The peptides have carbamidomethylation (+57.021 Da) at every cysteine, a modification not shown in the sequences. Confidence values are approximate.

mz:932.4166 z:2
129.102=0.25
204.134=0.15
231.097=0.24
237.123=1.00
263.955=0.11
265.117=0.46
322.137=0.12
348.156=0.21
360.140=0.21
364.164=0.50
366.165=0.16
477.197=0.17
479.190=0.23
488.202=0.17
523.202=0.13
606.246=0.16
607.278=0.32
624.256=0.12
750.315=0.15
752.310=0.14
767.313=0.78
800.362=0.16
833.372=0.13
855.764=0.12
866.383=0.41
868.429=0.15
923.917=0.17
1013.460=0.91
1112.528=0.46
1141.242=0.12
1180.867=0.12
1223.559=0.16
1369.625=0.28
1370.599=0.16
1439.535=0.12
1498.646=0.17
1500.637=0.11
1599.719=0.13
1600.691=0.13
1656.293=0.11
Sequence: TYTEEQVFVCKDCGK
Confidence: 99%
Close rivals: none close
Error: +0.4 ppm
Explained intensity: 83%
Bonds covered: 12 of 14
Measured neutral mass: 1862.819 Da
Peaks accounted for:
- 129.10: y1-H2O
- 204.13: y2
- 231.10: int TE
- 237.12: a2
- 265.12: b2
- 348.16: b3-H2O
- 360.14: int TEE
- 364.16: y3
- 366.17: b3
- 477.20: b4-H2O
- 479.19: y4
- 523.20: int YTEE
- 606.25: b5-H2O
- 607.28: y5
- 624.26: b5
- 752.31: b6
- 767.31: y6
- 800.36: y13^2+
- 833.37: b7-H2O
- 866.38: y7
- 923.92: precursor-NH3^2+
- 1013.46: y8
- 1112.53: y9
- 1223.56: y10-NH3
- 1369.63: y11
- 1498.65: y12
- 1599.72: y13

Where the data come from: Sample conditions: run type: standard. The data were collected using HCD fragmentation. These are synthetic peptides, not a digest.